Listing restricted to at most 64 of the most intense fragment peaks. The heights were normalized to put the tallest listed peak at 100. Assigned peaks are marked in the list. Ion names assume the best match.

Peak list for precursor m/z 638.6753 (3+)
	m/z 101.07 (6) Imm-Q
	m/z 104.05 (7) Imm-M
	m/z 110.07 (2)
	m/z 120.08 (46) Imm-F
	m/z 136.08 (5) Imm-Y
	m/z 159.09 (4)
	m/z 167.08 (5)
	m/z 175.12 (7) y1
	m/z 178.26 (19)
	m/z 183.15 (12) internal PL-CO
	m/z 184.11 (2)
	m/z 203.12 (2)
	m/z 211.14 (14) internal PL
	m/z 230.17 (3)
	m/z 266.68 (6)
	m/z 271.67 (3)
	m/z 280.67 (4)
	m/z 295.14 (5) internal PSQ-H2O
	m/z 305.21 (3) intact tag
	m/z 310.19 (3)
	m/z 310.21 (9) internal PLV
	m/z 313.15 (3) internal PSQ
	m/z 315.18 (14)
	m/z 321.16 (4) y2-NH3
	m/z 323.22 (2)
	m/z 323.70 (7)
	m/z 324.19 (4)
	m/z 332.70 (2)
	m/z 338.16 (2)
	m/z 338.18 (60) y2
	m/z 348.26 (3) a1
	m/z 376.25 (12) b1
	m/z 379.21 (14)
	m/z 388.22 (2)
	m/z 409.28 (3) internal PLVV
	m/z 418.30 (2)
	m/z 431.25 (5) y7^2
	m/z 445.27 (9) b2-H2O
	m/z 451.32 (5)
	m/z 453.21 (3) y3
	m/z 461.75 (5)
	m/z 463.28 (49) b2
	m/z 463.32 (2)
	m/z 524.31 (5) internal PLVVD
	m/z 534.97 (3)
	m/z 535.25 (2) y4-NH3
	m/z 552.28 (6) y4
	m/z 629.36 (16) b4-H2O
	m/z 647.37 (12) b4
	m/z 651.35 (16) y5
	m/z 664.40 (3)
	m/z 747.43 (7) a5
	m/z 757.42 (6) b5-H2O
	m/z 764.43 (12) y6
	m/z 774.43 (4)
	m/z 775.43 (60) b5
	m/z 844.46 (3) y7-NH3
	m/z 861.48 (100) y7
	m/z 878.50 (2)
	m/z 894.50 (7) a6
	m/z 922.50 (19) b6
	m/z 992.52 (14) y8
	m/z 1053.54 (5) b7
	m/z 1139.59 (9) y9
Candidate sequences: {"(+304.21)-ASPSQFMPLVVDYR": "99%"}
Formula: C81[13C]7H137N19[15N]2O24S | Theoretical neutral mass: 1913.0042 Da | Mass error: -0.0 ppm | Matched intensity: 81% | Bonds covered: 12 of 13 | Protein match: Polyribonucleotide nucleotidyltransferase 1, mitochondrial (Pnpt1, Q8K1R3) | Protein's organism: Mus musculus | Measured neutral mass: 1913.004 Da | Residues whose order the peaks leave open: P3-S4

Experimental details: Organism: Mus musculus. Sample details: material: heart. For digestion, trypsin was used. Peptides were fragmented with HCD and the spectra were recorded on Orbitrap Fusion Lumos.